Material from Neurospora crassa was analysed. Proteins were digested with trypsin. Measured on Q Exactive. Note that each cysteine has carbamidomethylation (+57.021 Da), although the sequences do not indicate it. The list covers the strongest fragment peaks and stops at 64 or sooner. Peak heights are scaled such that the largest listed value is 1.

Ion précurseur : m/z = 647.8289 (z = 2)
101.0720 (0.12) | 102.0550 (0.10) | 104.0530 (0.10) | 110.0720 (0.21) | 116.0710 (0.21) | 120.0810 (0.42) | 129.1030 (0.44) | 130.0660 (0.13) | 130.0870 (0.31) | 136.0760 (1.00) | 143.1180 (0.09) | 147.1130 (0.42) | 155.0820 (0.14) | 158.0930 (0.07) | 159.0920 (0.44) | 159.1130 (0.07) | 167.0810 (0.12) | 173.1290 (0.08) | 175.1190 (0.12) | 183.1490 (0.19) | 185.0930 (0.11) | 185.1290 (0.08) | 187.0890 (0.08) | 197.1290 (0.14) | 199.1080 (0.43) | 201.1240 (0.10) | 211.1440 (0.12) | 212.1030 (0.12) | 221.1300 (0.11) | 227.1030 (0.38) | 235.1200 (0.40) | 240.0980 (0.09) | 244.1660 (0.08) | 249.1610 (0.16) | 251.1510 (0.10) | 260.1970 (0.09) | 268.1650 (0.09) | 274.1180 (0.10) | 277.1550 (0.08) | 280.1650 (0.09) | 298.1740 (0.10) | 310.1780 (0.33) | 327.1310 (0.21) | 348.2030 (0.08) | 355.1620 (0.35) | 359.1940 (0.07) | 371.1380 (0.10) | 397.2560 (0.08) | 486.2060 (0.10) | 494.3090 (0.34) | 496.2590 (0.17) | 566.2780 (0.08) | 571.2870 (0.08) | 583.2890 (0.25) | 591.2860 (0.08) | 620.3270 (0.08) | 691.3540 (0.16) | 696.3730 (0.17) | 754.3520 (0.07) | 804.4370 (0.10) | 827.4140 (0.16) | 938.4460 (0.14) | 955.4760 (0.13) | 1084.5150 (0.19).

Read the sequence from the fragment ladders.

The precursor at m/z 647.8289 with charge 2+ has a neutral mass of 1293.643 Da.

y series, read from the C-terminus, starting from water plus a proton (19.018):
y1 147.1130: +128.0952 = K
y2 310.1780: +163.0650 = Y
y3 496.2590: +186.0810 = W
y4 583.2890: +87.0300 = S
y5 696.3730: +113.0840 = L/I
y6 827.4140: +131.0410 = M
y7 955.4760: +128.0620 = Q
y8 1084.5150: +129.0390 = E
MH+ exceeds the last y ion by 210.14, corresponding to tentatively L/I + P, order unknown

These singly charged ions give only part of the sequence: {210.14}EQMLSWYK. Read L as L or I.

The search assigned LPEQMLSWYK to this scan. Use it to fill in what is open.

Gap 210.14 -> LP (210.137)
Total: 1293.643 Da calculated, 1293.643 Da from the precursor.

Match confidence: very strong, 99%
Peak assignments: [(101.07, "imm. Q"), (102.06, "imm. E"), (104.05, "imm. M"), (129.10, "y1-18"), (130.09, "y1-17"), (136.08, "imm. Y"), (147.11, "y1"), (159.09, "imm. W"), (183.15, "a2"), (211.14, "b2"), (310.18, "y2"), (355.16, "PEQ internal"), (486.21, "PEQM internal"), (496.26, "y3"), (583.29, "y4"), (591.29, "y9^2"), (696.37, "y5"), (827.41, "y6"), (938.45, "y7-17"), (955.48, "y7"), (1084.52, "y8")]